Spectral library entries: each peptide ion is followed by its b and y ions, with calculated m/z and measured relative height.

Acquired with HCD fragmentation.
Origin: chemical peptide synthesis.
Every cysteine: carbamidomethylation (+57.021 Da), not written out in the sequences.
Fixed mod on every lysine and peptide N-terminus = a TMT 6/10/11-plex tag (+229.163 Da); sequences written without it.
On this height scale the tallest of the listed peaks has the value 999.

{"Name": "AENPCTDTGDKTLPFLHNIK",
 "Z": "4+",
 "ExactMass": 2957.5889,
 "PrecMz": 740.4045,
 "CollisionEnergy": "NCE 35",
 "mz": [301.207, 370.734, 376.276, 427.276, 430.250, 489.360, 544.293, 549.337, 557.024, 603.403, 605.879, 614.373, 641.346, 648.056, 686.398, 786.072, 801.376, 805.775, 824.086, 824.406, 835.032, 861.781, 874.930, 902.424, 921.056, 931.472, 979.998, 1000.614, 1017.451, 1029.093, 1053.532, 1079.617, 1097.667, 1110.075, 1118.499, 1159.633, 1208.159, 1290.547],
 "int": [70, 519, 619, 60, 140, 440, 480, 150, 50, 999, 20, 80, 20, 100, 20, 50, 80, 30, 120, 250, 30, 10, 320, 50, 40, 679, 60, 50, 220, 30, 490, 30, 170, 350, 20, 20, 20, 130],
 "label": ["b1+", "y4++", "y1+", "y5++", "b2+", "y2+", "b3+", "y7++", "y10+++", "y3+", "y8++", "y12+++", "b4+", "y13+++", "y14+++", "b17+++", "b5+", "y17+++", "b18+++", "b11++", "y10++", "b19+++", "b12++", "b6+", "y12++", "b13++", "b14++", "y6+", "b7+", "y14++", "b15++", "y15++", "y7+", "b16++", "b8+", "y16++", "y17++", "b10+"]}

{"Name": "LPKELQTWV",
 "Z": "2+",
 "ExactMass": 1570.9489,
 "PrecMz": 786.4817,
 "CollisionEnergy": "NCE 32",
 "mz": [304.166, 343.254, 463.807, 520.349, 533.272, 584.379, 615.358, 634.903, 727.942, 1039.692, 1167.750, 1229.709, 1268.798],
 "int": [80, 889, 220, 180, 20, 749, 40, 999, 569, 60, 90, 529, 50],
 "label": ["y2+", "b1+", "b4++", "b5++", "y4+", "b6++", "y8++", "b7++", "b8++", "b5+", "b6+", "y8+", "b7+"]}

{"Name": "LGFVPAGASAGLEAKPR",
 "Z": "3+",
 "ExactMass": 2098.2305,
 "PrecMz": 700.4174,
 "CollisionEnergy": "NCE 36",
 "mz": [272.172, 315.218, 343.254, 350.737, 400.276, 415.258, 500.311, 535.830, 547.344, 579.346, 614.864, 629.430, 643.375, 646.413, 678.893, 727.420, 776.954, 814.502, 829.509, 850.488, 871.524, 878.999, 914.540, 942.593, 963.067, 999.615, 1029.593, 1070.652, 1100.630, 1157.684, 1228.721, 1270.736, 1285.743, 1356.780, 1399.778, 1453.832, 1552.901],
 "int": [160, 20, 210, 220, 150, 40, 90, 90, 589, 150, 50, 40, 100, 999, 50, 819, 110, 90, 150, 20, 130, 120, 90, 130, 40, 250, 40, 120, 20, 200, 40, 10, 100, 70, 30, 340, 20],
 "label": ["y2+", "y3++", "b1+", "y4++", "b2+", "y5++", "y7++", "y8++", "b3+", "y9++", "y10++", "y3+", "y11++", "b4+", "y12++", "y13++", "y14++", "b6+", "y5+", "y15++", "b7+", "y16++", "b15++", "y6+", "b16++", "y7+", "b9+", "y8+", "b10+", "y9+", "y10+", "b12+", "y11+", "y12+", "b13+", "y13+", "y14+"]}

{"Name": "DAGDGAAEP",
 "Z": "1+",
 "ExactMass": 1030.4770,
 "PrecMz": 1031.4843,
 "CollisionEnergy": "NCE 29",
 "mz": [345.197, 416.234, 473.256, 588.283, 645.304, 716.341, 787.378, 916.421],
 "int": [160, 90, 40, 450, 80, 280, 330, 999],
 "label": ["b1+", "b2+", "b3+", "b4+", "b5+", "b6+", "b7+", "b8+"]}